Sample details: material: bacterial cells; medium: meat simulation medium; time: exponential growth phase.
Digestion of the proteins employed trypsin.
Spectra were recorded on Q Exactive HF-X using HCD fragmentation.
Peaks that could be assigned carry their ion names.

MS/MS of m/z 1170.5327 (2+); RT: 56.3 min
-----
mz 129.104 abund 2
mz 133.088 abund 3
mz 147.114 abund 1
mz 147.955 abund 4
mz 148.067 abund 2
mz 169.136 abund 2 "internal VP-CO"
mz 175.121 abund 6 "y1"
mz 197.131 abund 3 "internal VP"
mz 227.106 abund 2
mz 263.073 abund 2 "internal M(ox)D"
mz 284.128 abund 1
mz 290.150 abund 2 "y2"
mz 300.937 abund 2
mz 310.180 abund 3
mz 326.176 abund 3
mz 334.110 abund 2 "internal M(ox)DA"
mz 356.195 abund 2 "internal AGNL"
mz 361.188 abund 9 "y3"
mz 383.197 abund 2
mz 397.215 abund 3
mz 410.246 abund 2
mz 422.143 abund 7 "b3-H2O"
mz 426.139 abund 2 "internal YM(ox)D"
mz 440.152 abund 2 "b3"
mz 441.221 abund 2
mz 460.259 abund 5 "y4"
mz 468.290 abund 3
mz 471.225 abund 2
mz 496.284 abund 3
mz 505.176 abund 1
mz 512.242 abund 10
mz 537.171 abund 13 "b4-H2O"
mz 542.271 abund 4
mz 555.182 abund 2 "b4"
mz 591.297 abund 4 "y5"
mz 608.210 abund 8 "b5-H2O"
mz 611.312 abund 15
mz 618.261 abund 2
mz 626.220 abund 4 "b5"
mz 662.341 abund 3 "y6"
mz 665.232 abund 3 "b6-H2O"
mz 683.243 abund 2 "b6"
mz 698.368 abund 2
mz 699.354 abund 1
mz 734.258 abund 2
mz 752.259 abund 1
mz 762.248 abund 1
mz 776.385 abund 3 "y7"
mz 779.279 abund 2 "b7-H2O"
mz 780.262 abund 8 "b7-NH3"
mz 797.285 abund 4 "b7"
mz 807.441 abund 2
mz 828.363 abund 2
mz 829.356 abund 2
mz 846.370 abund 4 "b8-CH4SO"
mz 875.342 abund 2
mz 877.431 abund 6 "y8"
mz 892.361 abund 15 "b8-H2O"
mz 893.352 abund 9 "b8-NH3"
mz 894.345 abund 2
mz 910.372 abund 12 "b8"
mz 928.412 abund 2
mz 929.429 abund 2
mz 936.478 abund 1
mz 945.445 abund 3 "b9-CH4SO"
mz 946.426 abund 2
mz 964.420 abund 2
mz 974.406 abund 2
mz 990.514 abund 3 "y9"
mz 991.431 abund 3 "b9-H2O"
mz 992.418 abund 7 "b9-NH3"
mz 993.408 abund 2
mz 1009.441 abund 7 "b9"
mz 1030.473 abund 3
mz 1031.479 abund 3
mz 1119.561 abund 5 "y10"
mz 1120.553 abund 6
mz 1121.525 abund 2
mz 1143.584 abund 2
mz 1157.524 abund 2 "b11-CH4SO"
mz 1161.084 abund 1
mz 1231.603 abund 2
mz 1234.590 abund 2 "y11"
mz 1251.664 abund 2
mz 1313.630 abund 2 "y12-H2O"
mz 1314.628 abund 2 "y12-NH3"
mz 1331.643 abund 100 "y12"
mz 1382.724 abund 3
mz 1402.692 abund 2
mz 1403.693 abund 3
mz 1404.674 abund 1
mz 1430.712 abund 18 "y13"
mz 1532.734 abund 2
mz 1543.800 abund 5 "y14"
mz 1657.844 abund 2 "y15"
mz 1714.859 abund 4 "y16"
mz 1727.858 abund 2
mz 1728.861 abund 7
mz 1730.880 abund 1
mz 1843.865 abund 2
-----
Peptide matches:
1) EYM(ox)DAGNLVPDEITNAMVADR (confidence 90%)
PTMs: oxidation on M3
Elemental formula: C97H154N26O37S2
Explained intensity: 68%
Order not shown by the fragments: E1-M3